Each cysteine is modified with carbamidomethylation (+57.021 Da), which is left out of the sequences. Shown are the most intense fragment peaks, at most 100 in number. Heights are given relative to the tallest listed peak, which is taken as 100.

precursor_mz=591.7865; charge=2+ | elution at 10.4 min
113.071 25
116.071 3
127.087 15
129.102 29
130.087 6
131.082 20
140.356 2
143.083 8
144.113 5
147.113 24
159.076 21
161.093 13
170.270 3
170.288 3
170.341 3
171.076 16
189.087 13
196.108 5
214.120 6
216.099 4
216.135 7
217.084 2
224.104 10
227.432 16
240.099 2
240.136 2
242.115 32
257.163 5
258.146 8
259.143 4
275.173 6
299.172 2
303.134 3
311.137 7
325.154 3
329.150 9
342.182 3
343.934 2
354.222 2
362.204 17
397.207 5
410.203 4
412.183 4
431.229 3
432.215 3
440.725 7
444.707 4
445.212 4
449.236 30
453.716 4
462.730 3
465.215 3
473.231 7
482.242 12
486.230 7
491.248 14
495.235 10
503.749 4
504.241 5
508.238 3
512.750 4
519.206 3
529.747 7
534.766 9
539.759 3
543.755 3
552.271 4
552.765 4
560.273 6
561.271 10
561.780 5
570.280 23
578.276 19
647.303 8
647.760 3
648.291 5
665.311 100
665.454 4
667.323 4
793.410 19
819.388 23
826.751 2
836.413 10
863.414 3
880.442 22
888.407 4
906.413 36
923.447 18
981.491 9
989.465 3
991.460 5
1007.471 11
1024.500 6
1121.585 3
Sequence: none found
Observed mass: 1181.558 Da

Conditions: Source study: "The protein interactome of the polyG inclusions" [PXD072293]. This sample is of Homo sapiens origin. Sample conditions: strain: HEK293T; material: cells; genotype: nuclear polyG-EGFP overexpression; treatment: transfection with polyG-EGFP plasmid; time: 48 hours post transfection; extract: purified sarcosyl-insoluble inclusion fraction. The protein sample was treated with trypsin for digestion. The fragmentation method was HCD, and the measurements were made on timsTOF Pro.